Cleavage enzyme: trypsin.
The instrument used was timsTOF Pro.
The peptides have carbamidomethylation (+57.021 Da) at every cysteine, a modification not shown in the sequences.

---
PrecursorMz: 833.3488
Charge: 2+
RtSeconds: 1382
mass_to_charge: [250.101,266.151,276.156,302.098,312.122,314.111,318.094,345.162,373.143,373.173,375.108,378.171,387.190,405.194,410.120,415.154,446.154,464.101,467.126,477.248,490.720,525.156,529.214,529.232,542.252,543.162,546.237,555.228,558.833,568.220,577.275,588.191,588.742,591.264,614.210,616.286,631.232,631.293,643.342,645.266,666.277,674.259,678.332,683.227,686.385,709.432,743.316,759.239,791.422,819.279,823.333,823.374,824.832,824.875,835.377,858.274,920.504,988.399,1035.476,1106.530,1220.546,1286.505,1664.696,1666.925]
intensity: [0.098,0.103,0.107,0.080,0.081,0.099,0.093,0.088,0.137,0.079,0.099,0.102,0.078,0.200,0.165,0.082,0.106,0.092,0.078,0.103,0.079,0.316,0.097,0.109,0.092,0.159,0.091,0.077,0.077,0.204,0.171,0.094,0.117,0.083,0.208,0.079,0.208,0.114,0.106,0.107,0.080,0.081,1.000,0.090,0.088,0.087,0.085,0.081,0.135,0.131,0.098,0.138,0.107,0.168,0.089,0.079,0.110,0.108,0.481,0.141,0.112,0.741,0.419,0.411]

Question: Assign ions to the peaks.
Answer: y2 +EK at 276.16 | y3 +E at 405.19 | y5 +TA at 577.28 | y6 +T at 678.33 | y7 +I at 791.42 | y9 +DE at 1035.48 | y10 +A at 1106.53 | y11 +N at 1220.55 | b4 at 375.11 | b5 +A at 446.15 | b7 +NA at 631.23 | b10 +DEI at 988.40 | y3-H2O at 387.19 | b6-NH3 at 543.16 | b7-NH3 at 614.21 | b9-NH3 at 858.27 | precursor-NH3^2 at 824.83 | internal DDS at 318.09

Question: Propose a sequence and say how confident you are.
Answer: GDDSANADEITTAEEK, probability 99%

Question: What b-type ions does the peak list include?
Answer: b4, b5, b7 and b10.

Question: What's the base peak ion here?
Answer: The peak at m/z 678.332 comes from y6, that is, the last 6 residues (TTAEEK), charge 1+.